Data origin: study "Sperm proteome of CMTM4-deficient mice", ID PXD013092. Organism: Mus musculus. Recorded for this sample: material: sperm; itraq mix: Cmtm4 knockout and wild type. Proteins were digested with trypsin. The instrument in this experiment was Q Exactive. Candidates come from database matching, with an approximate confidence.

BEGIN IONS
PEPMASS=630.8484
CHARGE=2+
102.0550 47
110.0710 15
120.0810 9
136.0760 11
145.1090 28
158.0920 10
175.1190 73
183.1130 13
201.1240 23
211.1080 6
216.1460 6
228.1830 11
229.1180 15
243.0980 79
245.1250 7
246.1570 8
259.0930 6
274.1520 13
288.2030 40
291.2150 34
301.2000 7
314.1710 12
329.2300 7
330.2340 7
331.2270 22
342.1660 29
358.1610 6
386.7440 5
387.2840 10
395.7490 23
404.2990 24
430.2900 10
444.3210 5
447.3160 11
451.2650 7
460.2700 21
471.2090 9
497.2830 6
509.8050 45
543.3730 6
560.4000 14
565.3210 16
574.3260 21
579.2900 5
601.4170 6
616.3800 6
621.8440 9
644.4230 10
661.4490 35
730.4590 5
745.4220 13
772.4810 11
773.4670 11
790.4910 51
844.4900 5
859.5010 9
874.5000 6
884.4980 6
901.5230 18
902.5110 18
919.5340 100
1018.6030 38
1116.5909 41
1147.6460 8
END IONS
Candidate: (ac)-AEVEETLK(itraq4)R
Estimated probability: 99%
Modified residues: acetylation on the N-terminus and an iTRAQ 4-plex tag on K8; Molecular formula: C51[13C]3H93N14[15N]O19; Calculated mass: 1259.6843 Da; Error: -1.6 ppm; Matched intensity: 72%; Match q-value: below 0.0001; Protein match: Dynein light chain roadblock-type 1 (Dynlrb1, P62627); Organism: Mus musculus; Residues the ladder does not order: none
Fragment annotation: 919.5340 y6+, 243.0980 b2+, 175.1190 y1+, 790.4910 y5+, 102.0550 imm. E, 509.8050 y7++, 1018.6030 y7+, 661.4490 y4+, 342.1660 b3+, 145.1090 intact tag, 201.1240 int(EV-CO), 395.7490 y5++, 331.2270 y4++, 574.3260 y8++, 460.2700 y6++, 902.5110 y6-NH3+, 901.5230 y6-H2O+, 565.3210 y8-H2O++, 229.1180 int(EV), 560.4000 y3+, 314.1710 a3+, 772.4810 y5-H2O+, 773.4670 y5-NH3+, 447.3160 y2+, 644.4230 y4-NH3+, 158.0920 y1-NH3+, 430.2900 y2-NH3+, 621.8440 parent-H2O++, 471.2090 b4+, 1147.6460 y8+, 451.2650 y6-H2O++, 616.3800 int(ETLK(itraq4)), 543.3730 y3-NH3+, 259.0930 int(EE), 358.1610 int(EVE), 211.1080 int(EV-H2O), 386.7440 y5-H2O++